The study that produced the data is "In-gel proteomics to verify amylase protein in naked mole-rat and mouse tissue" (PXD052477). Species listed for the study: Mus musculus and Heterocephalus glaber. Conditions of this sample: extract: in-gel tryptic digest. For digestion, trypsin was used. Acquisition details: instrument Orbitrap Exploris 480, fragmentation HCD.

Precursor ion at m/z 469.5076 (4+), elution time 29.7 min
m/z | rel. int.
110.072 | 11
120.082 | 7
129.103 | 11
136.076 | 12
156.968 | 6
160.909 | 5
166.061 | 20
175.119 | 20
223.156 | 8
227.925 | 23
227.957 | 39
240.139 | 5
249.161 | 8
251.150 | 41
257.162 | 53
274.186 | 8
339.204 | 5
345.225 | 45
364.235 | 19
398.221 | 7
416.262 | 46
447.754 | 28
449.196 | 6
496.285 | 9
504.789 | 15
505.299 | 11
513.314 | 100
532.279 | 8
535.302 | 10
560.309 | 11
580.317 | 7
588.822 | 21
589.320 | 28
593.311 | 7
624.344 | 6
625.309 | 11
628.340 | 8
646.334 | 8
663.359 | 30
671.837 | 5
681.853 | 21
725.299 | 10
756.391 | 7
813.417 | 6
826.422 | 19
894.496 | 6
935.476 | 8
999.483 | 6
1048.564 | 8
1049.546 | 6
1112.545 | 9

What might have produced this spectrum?
1. IHLM[Oxidation]AGRVPQGADPAAVR [near certain, 99%]

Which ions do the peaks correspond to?
- imm H, 110.072
- y1, 175.119
- a2, 223.156
- b2, 251.150
- y5(2+), 257.162
- y2, 274.186
- internal PAAV, 339.204
- y3, 345.225
- b3, 364.235
- b7(2+), 398.221
- y4, 416.262
- b8(2+), 447.754
- b9(2+), 496.285
- y5, 513.314
- y11-17(2+), 532.279
- b10(2+), 560.309
- b11(2+), 588.822
- b11(2+) iso1, 589.320
- b12(2+), 624.344
- y6, 628.340
- b13(2+), 681.853
- y8, 756.391
- b8, 894.496

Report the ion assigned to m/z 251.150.
The ion b2 accounts for m/z 251.150: the first 2 residues (IH), charge 1+.

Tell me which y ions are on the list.
y1, y2, y3, y4, y5, y6 and y8.

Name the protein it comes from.
Hydroxypyruvate isomerase isoform X1 (Hyi, A0AAX6QBC1, Heterocephalus glaber), residues 227 to 244; it is shared, with other genes numbering 1.

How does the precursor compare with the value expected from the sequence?
The mass error is +3.6 ppm, as the calculated m/z is 469.5059.